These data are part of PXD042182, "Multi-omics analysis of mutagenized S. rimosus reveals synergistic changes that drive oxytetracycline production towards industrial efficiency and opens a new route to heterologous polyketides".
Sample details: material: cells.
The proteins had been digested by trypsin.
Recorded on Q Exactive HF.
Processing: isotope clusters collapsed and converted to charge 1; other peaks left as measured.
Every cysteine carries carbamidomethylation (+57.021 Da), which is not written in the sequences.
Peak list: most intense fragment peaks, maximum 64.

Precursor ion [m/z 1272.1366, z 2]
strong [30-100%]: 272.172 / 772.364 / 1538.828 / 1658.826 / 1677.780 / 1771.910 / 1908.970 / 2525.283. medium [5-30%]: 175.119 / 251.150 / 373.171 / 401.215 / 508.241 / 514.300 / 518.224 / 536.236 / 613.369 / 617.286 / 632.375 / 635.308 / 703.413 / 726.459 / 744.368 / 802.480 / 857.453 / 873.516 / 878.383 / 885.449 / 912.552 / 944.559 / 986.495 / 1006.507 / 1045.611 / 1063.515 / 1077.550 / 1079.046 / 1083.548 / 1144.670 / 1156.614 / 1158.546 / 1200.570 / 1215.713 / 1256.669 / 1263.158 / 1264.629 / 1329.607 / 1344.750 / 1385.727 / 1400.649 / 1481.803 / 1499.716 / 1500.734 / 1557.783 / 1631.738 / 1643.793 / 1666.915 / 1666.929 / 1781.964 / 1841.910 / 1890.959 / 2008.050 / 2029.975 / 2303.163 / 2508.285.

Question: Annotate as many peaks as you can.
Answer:
- y1, 175.119
- y2, 272.172
- y3, 401.215
- y4, 514.300
- y5, 613.369
- y6, 726.459
- y8, 912.552
- y10, 1156.614
- y12, 1385.727
- y14, 1557.783
- y15, 1658.826
- y16, 1771.910
- y17, 1908.970
- y18, 2008.050
- b4, 373.171
- b5, 536.236
- b6, 635.308
- b7, 772.364
- b8, 885.449
- b9, 986.495
- b11, 1158.546
- b19, 2029.975
- y17-H2O, 1890.959
- y19-NH3++, 1077.550
- b5-H2O, 518.224
- b20-NH3++, 1063.515
- a5, 508.241
- a7, 744.368
- a8, 857.453
- int(HL), 251.150

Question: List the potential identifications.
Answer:
1) AATEYVHLTGDQTEDSVLVLEPR (99%)

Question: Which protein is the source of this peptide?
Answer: Xaa-Pro aminopeptidase (pepPI, A0ABY3Z1R9), residues 93 to 115.

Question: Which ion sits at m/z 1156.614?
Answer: m/z 1156.614, ion y10, the last 10 residues (EDSVLVLEPR), charge 1+.

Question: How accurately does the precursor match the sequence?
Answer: From the calculated m/z, 1272.1348, an error of +1.4 ppm follows.